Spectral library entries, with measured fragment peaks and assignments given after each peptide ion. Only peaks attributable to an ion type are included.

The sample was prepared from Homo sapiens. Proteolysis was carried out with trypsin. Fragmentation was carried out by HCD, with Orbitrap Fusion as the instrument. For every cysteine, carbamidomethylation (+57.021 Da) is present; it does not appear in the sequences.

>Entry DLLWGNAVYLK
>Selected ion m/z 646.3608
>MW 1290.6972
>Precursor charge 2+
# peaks
#1 129.103 = 43% = y1-H2O
#2 130.087 = 12% = y1-NH3
#3 136.076 = 76% = Y immonium
#4 147.113 = 34% = y1
#5 159.092 = 42% = W immonium
#6 201.124 = 77% = a2
#7 229.119 = 100% = b2
#8 260.197 = 13% = y2
#9 342.207 = 12% = b3
#10 423.261 = 16% = y3
#11 467.247 = 9% = y8-NH3(2+)
#12 764.434 = 69% = y7
#13 950.518 = 62% = y8
#14 1063.590 = 12% = y9
END
How sure: very strong, 99%

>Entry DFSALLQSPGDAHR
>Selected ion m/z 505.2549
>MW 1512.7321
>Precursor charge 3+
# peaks
#1 110.072 = 4% = H immonium
#2 120.081 = 27% = F immonium
#3 131.082 = 3% = internal SA-CO
#4 157.134 = 3% = internal AL-CO
#5 159.077 = 8% = internal SA
#6 175.120 = 13% = y1
#7 185.129 = 5% = internal AL
#8 198.088 = 3% = internal QS-H2O
#9 199.182 = 10% = internal LL-CO
#10 216.099 = 5% = internal QS
#11 227.177 = 5% = internal LL
#12 235.109 = 100% = a2
#13 242.151 = 11% = internal LQ
#14 254.151 = 3% = internal SAL-H2O
#15 263.104 = 19% = b2
#16 272.161 = 27% = internal SAL
#17 326.663 = 21% = y6(2+)
#18 329.184 = 4% = internal LQS
#19 332.126 = 13% = b3-H2O
#20 350.136 = 5% = b3
#21 355.237 = 2% = internal LLQ
#22 361.173 = 3% = y7-H2O(2+)
#23 370.179 = 7% = y7(2+)
#24 383.217 = 17% = y3
#25 385.247 = 6% = internal SALL
#26 403.163 = 9% = b4-H2O
#27 421.173 = 3% = b4
#28 425.202 = 7% = y8-H2O(2+)
#29 425.697 = 10% = y8-NH3(2+)
#30 434.207 = 3% = y8(2+)
#31 481.746 = 3% = y9-H2O(2+)
#32 490.751 = 4% = y9(2+)
#33 498.243 = 4% = y4
#34 516.247 = 4% = b5-H2O
#35 534.256 = 6% = b5
#36 547.296 = 3% = y10(2+)
#37 555.264 = 12% = y5
#38 626.330 = 3% = y12(2+)
#39 629.333 = 3% = b6-H2O
#40 635.291 = 3% = y6-NH3
#41 652.318 = 68% = y6
#42 721.339 = 3% = y7-H2O
#43 739.351 = 62% = y7
#44 849.396 = 6% = y8-H2O
#45 850.383 = 12% = y8-NH3
#46 867.403 = 28% = y8
#47 980.494 = 11% = y9
END
How sure: very strong, 99%